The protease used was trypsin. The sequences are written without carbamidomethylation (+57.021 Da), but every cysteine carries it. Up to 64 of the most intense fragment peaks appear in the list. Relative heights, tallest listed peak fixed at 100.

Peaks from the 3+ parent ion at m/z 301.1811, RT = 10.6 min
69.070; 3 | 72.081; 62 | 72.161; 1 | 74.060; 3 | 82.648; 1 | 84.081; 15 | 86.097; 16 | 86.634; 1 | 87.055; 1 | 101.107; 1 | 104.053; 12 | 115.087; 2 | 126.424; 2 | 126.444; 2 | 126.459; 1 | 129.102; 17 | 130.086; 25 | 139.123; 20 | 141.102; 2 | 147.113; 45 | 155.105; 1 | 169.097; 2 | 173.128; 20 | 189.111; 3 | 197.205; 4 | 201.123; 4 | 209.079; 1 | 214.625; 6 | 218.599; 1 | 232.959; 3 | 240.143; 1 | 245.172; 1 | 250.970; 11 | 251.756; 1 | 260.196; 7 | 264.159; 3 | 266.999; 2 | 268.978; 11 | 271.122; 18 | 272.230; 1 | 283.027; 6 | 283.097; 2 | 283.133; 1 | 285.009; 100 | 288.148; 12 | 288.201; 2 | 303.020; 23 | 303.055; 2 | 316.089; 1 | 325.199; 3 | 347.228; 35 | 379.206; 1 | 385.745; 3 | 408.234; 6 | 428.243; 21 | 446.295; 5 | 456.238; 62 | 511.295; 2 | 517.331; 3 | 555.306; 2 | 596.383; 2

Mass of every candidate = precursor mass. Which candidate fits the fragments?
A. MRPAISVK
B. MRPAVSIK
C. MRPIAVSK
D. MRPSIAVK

B
Matched b and y fragment ions: 7 for A, 10 for B, 5 for C and 5 for D.

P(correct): 0.99
Annotated peaks: 147.113 = y1 +K | 74.060 = y1++ | 260.196 = y2 +I | 347.228 = y3 +S | 446.295 = y4 +V | 517.331 = y5 +A | 385.745 = y7++ +RP | 288.148 = b2 +MR | 456.238 = b4 +PA | 555.306 = b5 +V | 129.102 = y1-H2O | 130.086 = y1-NH3 | 271.122 = b2-NH3 | 428.243 = a4 | 141.102 = int. PA-CO | 169.097 = int. PA | 173.128 = int. SI-CO | 201.123 = int. SI | 325.199 = int. RPA | 72.081 = V immonium | 84.081 = K-NH3 immonium | 86.097 = L/I immonium | 101.107 = K immonium | 104.053 = M immonium